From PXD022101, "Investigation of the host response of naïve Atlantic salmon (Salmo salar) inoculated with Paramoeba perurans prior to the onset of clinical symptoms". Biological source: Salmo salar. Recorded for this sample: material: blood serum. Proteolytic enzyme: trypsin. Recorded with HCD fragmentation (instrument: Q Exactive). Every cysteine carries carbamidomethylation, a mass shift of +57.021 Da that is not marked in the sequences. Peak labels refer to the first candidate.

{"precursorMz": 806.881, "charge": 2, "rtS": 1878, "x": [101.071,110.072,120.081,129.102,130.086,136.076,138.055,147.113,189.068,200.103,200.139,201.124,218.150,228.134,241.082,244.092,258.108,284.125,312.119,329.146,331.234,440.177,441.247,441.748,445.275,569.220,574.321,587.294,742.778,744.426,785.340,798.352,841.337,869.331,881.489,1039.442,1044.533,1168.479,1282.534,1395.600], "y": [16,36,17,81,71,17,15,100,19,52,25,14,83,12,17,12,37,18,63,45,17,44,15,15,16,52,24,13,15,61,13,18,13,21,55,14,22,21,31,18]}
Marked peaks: 147.113 (y1) | 218.150 (y2) | 129.102 (y1-H2O) | 130.086 (y1-NH3) | 312.119 (b3) | 744.426 (y7) | 881.489 (y8) | 569.220 (b5) | 200.103 (internal-AQ) | 329.146 (internal-EAQ) | 440.177 (b4) | 258.108 (internal-QE) | 110.072 (imm. H) | 1282.534 (b11) | 200.139 (y2-H2O) | 574.321 (y5) | 1044.533 (y9) | 869.331 (b7) | 1168.479 (b10) | 284.125 (a3) | 1395.600 (b12) | 331.234 (y3) | 136.076 (imm. Y) | 241.082 (b2) | 101.071 (imm. Q) | 445.275 (y4) | 441.748 (y8^2+ M+1) | 441.247 (y8^2+) | 1039.442 (b9) | 201.124 (y2-NH3) | 587.294 (y10^2+) | 228.134 (internal-NL) | 244.092 (internal-EN)
Peptide call: [Gln->pyro-Glu]-QEAQEYHGIENLAK (prob. 99%)
Calculated monoisotopic mass: 1611.7529 Da; Intensity explained: 91%; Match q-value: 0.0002; Source protein: Complement component C8 beta chain (c8b, A0A1S3R506); Protein positions: 815-828; Order not fixed by the main ion series: Q1-E2, G8-I9